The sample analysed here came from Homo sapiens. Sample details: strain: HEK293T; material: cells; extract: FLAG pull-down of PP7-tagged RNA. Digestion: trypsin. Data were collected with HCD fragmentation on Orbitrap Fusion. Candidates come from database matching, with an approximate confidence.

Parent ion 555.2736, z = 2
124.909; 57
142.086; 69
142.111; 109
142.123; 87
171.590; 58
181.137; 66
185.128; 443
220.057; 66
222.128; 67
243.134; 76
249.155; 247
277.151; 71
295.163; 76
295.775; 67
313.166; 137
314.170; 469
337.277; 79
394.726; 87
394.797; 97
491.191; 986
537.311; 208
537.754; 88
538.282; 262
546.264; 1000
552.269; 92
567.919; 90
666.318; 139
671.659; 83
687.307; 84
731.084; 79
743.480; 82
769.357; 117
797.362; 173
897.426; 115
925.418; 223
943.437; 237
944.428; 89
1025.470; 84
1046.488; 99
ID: R(+10.01)QQENMQR(+10.01) - confident
Formula: C29[13C]12H72N10[15N]8O15S; Monoisotopic mass: 1108.5311 Da; Mass error: +1.4 ppm; Matched intensity: 37%; Bond coverage: 6 of 7; Species: Homo sapiens; Residues the ladder does not order: none
Ions assigned: [(185.128, "y1"), (546.264, "precursor-18^2"), (552.269, "b4"), (666.318, "b5"), (687.307, "y5"), (797.362, "b6"), (897.426, "a7"), (925.418, "b7"), (943.437, "y7")]